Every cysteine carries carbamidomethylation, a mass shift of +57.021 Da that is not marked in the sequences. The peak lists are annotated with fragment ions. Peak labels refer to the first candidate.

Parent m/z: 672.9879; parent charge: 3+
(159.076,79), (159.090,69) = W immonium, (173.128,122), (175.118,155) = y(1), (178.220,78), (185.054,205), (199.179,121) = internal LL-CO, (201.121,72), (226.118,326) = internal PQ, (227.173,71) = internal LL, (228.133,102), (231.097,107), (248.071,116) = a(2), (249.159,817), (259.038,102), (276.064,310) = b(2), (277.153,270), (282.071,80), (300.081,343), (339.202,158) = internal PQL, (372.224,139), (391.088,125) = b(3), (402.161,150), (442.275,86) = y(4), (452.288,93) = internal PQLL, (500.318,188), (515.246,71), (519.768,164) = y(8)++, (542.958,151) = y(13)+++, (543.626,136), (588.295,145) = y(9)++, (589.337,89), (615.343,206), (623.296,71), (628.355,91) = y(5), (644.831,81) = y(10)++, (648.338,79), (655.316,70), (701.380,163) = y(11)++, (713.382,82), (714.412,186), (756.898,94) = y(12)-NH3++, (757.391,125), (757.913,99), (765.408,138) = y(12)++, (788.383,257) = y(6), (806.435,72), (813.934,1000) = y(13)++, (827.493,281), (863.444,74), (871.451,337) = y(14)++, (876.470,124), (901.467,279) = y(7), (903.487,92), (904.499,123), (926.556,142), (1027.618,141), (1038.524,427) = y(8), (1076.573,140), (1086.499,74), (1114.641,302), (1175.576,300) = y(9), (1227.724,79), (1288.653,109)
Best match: DCDPQLLHHLCWGPLR (confidence 99%)
Formula: C88H133N27O24S2
Calculated monoisotopic mass: 2015.9458 Da
Intensity explained: 47%
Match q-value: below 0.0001
Protein match: Phosphatidylinositol 4-kinase alpha (PI4KA, P42356)
Observed mass: 2015.942 Da
Stretches of unproven order: D1-C2, G13-L15
Probable second peptide in the scan: YIINTADISTVIVDKPQK (3+, m/z 673.38): b(2) at 277.153; y(3) at 372.224; y(4) at 500.318; y(5) at 615.343; y(6) at 714.412; y(7) at 827.493; y(10) at 1114.641; y(11) at 1227.724

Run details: The sample was taken from Homo sapiens. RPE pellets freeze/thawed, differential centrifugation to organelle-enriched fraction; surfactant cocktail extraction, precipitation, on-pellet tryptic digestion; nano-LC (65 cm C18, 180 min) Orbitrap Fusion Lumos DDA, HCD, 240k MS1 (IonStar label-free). Sample details: material: retinal pigment epithelium, organelle-enriched fraction; clinical group: early AMD (Minnesota Grading System stage 2). Proteins were cut into peptides with trypsin. Data acquired on Orbitrap Fusion Lumos.